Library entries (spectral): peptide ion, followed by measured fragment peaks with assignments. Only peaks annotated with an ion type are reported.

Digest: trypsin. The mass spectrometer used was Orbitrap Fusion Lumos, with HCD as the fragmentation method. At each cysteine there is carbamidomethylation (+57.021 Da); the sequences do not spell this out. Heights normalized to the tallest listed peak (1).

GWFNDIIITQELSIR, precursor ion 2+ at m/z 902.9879
1415.7938 (0.22) y12 M+1
1414.7899 (0.19) y12
1185.7108 (0.24) y10
1072.6334 (1.00) y9
959.5532 (0.98) y8
846.4684 (0.52) y7
733.3234 (0.13) b6
715.3196 (0.09) b6-18
375.2392 (0.11) y3
244.1081 (0.27) b2
175.1184 (0.08) y1
120.0807 (0.19) immonium F
Estimated confidence: 0.99